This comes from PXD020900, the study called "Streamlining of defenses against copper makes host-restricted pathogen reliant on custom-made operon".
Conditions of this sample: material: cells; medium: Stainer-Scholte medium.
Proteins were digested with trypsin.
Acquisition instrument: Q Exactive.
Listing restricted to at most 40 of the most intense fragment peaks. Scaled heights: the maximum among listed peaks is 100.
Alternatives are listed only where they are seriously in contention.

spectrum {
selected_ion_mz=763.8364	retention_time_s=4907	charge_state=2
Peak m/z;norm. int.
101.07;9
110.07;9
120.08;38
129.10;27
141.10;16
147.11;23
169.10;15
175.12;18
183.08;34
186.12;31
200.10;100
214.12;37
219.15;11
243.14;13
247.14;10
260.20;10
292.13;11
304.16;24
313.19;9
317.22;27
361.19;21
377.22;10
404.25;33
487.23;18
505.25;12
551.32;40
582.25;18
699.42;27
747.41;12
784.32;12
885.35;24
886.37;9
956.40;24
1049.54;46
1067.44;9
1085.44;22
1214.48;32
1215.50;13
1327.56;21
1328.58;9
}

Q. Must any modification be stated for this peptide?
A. No modifications to list.

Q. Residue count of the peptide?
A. The peptide is 13 residues long.

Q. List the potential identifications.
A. AQIEEATSDYDRE
Estimated confidence: 0.99

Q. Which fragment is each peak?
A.
200.10	b(2)
183.08	b(2)-17
1214.48	y(10)
304.16	y(2)
956.40	y(8)
885.35	y(7)
1085.44	y(9)
1327.56	y(11)
582.25	y(4)
784.32	y(6)
101.07	immonium Q
313.19	b(3)
1067.44	y(9)-18

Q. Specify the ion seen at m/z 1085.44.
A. m/z 1085.44 is assigned as y(9), that is, the last 9 residues (EATSDYDRE), charge 1+.

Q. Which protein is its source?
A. Chaperonin GroEL (groEL, Q7WNS4), residues 351 to 363.

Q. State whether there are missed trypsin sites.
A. 1: after R12.